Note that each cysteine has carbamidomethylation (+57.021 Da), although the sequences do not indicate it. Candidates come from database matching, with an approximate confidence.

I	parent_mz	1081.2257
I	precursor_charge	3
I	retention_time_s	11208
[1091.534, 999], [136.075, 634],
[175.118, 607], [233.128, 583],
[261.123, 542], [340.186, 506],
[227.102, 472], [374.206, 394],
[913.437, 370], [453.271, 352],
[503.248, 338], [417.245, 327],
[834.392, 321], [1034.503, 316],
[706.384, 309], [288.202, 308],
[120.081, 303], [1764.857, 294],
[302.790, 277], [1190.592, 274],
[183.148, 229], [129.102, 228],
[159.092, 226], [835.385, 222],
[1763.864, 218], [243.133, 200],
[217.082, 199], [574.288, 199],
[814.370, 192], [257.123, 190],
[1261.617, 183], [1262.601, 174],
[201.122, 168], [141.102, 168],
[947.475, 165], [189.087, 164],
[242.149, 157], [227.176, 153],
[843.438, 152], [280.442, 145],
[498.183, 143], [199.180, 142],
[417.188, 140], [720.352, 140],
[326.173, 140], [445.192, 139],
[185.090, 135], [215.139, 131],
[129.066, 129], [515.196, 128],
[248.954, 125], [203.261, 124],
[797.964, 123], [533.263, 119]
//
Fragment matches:
175.118	y1 +R
288.202	y2 +L
417.245	y3 +E
720.352	y6 +TSD
834.392	y7 +N
947.475	y8 +L
1034.503	y9 +S
1091.534	y10 +G
1190.592	y11 +V
1261.617	y12 +A
1763.864	y16
814.370	b6
913.437	b7 +V
340.186	int PEL
374.206	int LPY
445.192	int SDEL
453.271	int PELI
503.248	int PYLE
574.288	int PYLEA
136.075	immonium Y
159.092	immonium W
1764.857	y16 isotope
Peptide candidates:
  LWQQEEVPELILPYLEAVGSLNTSDELR - probable
Calculated mass: 3240.6554 Da
Mass error: -0.0 ppm
Intensity explained: 53%
Bond coverage: 13 of 27
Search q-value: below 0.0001
Organism: Proteus mirabilis
Neutral mass: 3240.655 Da
Residues whose order the peaks leave open: L1-E6, P8-L12, P13-E16, T23-D25

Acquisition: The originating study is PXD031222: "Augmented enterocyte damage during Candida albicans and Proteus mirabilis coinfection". The study's record names Candida albicans and Proteus mirabilis HI4320. Conditions of this sample: strain: HI4320; medium: KBM cell culture medium; treatment: none (unconditioned medium); time: 5 h. Protein digestion was performed with trypsin. The data come from Q Exactive HF.